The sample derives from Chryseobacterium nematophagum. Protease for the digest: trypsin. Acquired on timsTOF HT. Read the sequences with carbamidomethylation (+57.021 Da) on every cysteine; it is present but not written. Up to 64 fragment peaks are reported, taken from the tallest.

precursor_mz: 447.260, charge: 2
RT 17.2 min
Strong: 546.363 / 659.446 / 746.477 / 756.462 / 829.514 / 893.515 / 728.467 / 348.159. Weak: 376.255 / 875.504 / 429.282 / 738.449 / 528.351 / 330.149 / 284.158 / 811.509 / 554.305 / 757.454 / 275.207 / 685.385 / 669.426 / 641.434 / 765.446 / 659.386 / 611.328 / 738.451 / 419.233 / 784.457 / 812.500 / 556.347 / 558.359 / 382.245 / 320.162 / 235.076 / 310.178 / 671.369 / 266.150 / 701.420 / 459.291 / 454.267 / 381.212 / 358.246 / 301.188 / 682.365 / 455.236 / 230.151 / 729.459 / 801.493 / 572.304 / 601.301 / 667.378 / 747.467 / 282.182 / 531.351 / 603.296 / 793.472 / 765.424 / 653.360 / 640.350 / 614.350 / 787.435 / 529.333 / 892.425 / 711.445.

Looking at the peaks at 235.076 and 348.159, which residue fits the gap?
gap=113.083; residue=leucine or isoleucine (L/I); residue mass=113.084

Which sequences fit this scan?
M(ox)SIVATKK
Confidence: 0.99

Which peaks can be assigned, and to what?
y2 275.21, y3 376.26, y5 546.36, y6 659.45, y7 746.48, b2 235.08, b3 348.16, y3-H2O 358.25, y4-H2O 429.28, y5-H2O 528.35, y5-NH3 529.33, y6-H2O 641.43, y7-H2O 728.47, b3-CH4SO 284.16, b3-H2O 330.15, b5-CH4SO 454.27, b6-H2O 601.30, a3 320.16, parent 893.52, internal-TK 230.15, internal-ATK 301.19

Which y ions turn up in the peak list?
y2, y3, y5, y6 and y7.

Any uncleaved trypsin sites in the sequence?
Count: 1. Location: after K7.

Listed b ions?
b2 and b3.